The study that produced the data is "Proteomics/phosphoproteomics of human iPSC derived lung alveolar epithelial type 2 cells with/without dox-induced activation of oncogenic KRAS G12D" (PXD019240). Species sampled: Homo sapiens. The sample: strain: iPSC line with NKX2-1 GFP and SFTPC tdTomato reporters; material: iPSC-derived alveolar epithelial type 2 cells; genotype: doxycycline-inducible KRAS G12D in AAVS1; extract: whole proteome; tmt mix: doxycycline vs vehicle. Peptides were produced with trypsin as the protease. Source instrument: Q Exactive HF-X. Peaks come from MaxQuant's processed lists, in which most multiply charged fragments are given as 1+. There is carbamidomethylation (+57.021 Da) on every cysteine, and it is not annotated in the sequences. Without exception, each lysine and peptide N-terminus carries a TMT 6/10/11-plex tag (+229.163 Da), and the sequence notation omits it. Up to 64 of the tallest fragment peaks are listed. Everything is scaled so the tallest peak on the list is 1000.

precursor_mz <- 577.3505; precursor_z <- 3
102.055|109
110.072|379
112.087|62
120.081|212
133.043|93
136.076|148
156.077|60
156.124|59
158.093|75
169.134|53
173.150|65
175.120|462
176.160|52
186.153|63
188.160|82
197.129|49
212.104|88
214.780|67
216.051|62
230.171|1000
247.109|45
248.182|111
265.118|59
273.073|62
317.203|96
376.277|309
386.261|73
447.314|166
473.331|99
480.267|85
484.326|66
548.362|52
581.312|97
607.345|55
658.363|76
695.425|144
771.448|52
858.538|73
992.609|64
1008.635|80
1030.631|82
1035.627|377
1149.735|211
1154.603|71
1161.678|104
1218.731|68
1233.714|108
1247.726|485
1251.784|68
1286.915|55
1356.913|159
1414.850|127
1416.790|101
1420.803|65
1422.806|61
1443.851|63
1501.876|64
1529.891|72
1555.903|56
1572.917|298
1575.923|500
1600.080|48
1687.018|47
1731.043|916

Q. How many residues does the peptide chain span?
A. 11 residues.

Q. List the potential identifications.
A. SYTPKPNPVIR [very strong, 99%]

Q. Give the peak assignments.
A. 112.087 imm(R-NH3), 136.076 imm(Y), 158.093 y1-NH3+, 175.120 y1+, 230.171 whole tag, 317.203 b1+, 480.267 b2+, 484.326 y4+, 581.312 b3+, 695.425 y6+, 1035.627 b5+, 1149.735 y8+

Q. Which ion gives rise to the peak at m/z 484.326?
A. m/z 484.326 = y4+; the last 4 residues (PVIR), charge 1+.

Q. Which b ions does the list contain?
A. b1, b2, b3 and b5.

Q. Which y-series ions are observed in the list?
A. y1, y4, y6 and y8.

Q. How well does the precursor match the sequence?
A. The calculated value is m/z 577.3504, and the resulting error is +0.3 ppm.